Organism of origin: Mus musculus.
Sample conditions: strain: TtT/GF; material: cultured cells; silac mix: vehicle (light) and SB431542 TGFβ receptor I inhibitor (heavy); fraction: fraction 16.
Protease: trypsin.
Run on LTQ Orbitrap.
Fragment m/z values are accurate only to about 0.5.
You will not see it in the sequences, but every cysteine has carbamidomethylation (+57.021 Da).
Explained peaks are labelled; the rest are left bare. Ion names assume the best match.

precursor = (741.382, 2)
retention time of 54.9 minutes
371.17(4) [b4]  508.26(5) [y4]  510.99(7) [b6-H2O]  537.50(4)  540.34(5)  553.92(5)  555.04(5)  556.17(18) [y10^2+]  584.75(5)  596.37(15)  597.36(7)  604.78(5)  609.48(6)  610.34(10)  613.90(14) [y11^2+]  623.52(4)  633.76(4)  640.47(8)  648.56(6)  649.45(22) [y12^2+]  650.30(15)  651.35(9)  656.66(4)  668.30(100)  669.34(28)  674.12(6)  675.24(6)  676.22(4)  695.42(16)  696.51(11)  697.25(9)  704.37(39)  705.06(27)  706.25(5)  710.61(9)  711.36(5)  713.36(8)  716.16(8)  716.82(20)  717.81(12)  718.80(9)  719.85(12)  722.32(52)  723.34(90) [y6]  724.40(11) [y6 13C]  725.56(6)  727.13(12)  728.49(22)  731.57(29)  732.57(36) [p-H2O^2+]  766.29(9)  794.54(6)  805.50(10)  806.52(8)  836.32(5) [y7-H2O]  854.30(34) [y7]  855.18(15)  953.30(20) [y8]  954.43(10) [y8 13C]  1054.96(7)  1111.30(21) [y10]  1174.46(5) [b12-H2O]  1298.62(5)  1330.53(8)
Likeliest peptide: LAADGTVMNTFAHK[Label:13C(6)]
Confidence: secure, 99%
Explained intensity: 32%
Organism: Mus musculus
Observed mass: 1480.749 Da
Residues the ladder does not order: L1-A2, G5-T6, N9-T10, F11-K14